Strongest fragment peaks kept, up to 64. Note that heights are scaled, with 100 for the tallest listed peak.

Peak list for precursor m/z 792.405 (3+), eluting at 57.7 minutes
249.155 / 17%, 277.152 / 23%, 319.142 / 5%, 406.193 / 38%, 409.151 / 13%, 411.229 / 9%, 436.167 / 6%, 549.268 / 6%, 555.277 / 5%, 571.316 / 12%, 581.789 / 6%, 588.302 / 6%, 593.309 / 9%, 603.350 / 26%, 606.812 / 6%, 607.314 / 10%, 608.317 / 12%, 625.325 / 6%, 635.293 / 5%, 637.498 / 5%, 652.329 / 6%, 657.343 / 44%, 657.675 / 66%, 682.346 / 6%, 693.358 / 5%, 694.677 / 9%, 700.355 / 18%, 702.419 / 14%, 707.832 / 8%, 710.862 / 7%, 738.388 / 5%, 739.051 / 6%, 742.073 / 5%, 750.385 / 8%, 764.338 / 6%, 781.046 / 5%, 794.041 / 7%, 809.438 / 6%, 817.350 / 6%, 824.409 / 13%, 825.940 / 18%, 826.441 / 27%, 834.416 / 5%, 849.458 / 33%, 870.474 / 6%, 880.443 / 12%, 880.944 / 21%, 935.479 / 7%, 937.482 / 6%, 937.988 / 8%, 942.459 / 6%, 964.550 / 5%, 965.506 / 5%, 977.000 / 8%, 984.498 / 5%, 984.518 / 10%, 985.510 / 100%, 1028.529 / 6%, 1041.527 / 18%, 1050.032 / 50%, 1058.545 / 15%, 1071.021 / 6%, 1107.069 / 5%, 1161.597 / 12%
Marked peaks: 249.16 (a2), 277.15 (b2), 406.19 (b3), 607.31 (y5), 657.34 (y17^3), 657.68 (y17^3 13C), 700.36 (y18^3), 880.44 (y15^2), 880.94 (y15^2 13C), 935.48 (y8), 977.00 (y17-NH3^2), 985.51 (y17^2), 1041.53 (y18-NH3^2), 1050.03 (y18^2)
Hits:
- YLEPILNNEKPETNLFDVAR (confidence 90%)
PTMs: none | Molecular formula: C107H167N27O34 | Calculated monoisotopic mass: 2374.2169 Da | Intensity explained: 50% | Cleavages seen: 5 of 19 | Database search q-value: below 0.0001 | Precursor neutral mass: 2374.193 Da

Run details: Protease: trypsin. Mass spectrometer: timsTOF Pro.